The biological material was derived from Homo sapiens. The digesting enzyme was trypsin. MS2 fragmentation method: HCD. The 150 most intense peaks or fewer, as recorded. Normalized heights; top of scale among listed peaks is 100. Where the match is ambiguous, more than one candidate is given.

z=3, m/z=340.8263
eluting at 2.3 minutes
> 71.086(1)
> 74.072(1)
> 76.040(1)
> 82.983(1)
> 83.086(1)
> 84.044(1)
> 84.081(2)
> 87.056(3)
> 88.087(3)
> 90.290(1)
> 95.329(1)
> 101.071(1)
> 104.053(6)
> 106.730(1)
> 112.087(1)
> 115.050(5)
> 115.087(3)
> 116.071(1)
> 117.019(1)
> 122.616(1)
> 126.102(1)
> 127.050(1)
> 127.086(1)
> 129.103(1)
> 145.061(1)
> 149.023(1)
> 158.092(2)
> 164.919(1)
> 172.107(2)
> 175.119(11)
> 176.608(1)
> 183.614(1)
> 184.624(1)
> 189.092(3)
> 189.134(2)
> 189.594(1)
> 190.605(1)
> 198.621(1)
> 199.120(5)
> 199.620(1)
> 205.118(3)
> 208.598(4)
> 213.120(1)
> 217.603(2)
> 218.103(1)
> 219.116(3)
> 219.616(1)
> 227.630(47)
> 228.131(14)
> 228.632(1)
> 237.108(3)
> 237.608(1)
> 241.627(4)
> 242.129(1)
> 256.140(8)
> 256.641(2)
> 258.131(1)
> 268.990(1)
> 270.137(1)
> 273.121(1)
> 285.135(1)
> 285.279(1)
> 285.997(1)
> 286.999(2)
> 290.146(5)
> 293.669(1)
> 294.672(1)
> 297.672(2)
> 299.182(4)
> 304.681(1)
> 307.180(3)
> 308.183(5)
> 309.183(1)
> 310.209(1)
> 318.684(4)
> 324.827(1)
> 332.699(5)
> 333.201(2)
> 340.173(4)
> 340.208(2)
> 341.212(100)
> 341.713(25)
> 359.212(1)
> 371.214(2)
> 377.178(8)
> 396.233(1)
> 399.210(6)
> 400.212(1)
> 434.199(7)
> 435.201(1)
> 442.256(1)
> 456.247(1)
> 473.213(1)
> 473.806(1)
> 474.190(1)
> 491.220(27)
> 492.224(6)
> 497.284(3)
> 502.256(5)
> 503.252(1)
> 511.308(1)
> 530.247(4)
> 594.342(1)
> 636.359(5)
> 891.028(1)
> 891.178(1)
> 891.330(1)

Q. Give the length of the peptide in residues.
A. Number of residues: 11.

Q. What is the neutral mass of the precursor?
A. The expression (m/z − 1.00728) × 3 evaluates to 1019.457 Da.

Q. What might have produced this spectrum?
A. GGR[Methyl]GGMGGSDR (confidence 99%)

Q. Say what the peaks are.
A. 87.06 -> a2 | 104.05 -> imm M | 112.09 -> imm R-NH3 | 115.05 -> b2 | 158.09 -> y1-NH3 | 175.12 -> y1 | 189.09 -> y3++ | 189.59 -> y3++ isotope | 208.60 -> y4-H2O++ | 217.60 -> y4++ | 218.10 -> y4++ isotope | 237.11 -> y5-H2O++ | 237.61 -> y5-H2O++ isotope | 273.12 -> y2-NH3 | 285.14 -> b7-H2O++ | 290.15 -> y2 | 371.21 -> a5 | 377.18 -> y3 | 399.21 -> b5 | 400.21 -> b5 isotope | 434.20 -> y4 | 435.20 -> y4 isotope | 473.21 -> y5-H2O | 474.19 -> y5-NH3 | 491.22 -> y5 | 492.22 -> y5 isotope | 502.26 -> a6 | 530.25 -> b6

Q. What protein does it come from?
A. RNA-binding protein FUS (FUS, P35637), residues 249 to 259.

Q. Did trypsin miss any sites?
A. No.

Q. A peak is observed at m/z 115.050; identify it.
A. m/z: 115.050 | Ion: b2 | Description: the first 2 residues (GG), charge 1+